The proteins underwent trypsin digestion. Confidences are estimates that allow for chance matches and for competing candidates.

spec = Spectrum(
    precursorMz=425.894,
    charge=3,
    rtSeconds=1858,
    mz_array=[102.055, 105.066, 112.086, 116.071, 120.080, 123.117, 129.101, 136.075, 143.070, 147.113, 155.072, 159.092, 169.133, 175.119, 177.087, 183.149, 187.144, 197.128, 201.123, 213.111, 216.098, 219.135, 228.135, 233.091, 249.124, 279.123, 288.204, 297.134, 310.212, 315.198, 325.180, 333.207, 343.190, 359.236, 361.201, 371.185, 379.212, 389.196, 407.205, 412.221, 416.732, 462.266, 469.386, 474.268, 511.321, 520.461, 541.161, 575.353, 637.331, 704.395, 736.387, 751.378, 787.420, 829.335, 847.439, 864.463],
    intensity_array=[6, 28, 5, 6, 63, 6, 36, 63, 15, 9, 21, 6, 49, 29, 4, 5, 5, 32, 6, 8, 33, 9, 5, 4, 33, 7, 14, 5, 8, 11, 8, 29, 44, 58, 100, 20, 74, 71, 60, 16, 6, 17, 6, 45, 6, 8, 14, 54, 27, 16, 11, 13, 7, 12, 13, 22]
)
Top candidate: SQPVLNYDALR (confident)
Chemical formula: C56H90N16O18
Monoisotopic mass: 1274.6619 Da
Matched intensity: 27%
Backbone bonds with an ion: 8 of 10
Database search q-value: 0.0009
Precursor neutral mass: 1274.660 Da
Termini: one end was not made by the enzyme
Stretches of unproven order: S1-Q2, P3-V4
Fragment ions: y1 175.12 | y2 288.20 | y3 359.24 | y4 474.27 | y5 637.33 | y6 751.38 | y7 864.46 | b2 216.10 | b4 412.22 | y7-NH3 847.44 | int(PVL) 310.21 | Imm-R-NH3 112.09 | Imm-Y 136.08